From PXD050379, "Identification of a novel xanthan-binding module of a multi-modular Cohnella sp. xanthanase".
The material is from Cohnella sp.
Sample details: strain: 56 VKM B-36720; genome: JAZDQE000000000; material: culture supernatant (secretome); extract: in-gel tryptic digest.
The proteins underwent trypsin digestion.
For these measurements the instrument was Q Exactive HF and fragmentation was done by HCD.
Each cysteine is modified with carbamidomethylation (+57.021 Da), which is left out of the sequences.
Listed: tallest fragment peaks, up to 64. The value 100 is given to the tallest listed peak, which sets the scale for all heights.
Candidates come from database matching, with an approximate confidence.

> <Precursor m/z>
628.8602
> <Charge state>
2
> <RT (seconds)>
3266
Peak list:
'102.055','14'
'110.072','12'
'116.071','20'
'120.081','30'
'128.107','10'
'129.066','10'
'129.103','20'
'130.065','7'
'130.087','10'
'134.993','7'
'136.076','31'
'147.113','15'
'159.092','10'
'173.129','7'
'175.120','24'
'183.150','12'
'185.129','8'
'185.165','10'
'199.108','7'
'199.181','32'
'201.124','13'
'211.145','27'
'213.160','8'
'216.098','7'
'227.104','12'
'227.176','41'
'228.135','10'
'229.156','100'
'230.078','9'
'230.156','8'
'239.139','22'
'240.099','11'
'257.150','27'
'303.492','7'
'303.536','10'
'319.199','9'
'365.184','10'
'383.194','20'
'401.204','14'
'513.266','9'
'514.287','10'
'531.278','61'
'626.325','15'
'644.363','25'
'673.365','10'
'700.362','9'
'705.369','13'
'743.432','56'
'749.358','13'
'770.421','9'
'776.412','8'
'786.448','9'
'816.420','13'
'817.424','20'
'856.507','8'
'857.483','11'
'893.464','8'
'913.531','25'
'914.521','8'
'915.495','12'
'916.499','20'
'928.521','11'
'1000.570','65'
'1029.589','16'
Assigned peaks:
m/z 116.07: a(1)
m/z 129.10: y(1)-H2O
m/z 130.09: y(1)-NH3
m/z 147.11: y(1)
m/z 183.15: int. LP-CO
m/z 185.17: int. IV-CO
m/z 201.12: y(2)-NH3
m/z 211.15: int. LP
m/z 213.16: int. IV
m/z 229.16: a(2)
m/z 239.14: b(2)-H2O
m/z 257.15: b(2)
m/z 319.20: y(3)
m/z 383.19: b(4)-H2O
m/z 401.20: b(4)
m/z 513.27: y(5)-H2O
m/z 514.29: b(5)
m/z 531.28: y(5)
m/z 644.36: y(6)
m/z 743.43: y(7)
m/z 913.53: y(9)
m/z 1000.57: y(10)
Match: (ac)-TLSGIVLPDTAK (85%); alternatively something unlisted (15%)
Chemical formula: C56H97N13O19
Error: +2.8 ppm
Intensity explained: 51%
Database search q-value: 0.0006
Observed mass: 1255.706 Da
Order not fixed by the main ion series: T1-L2, P8-D9, T10-A11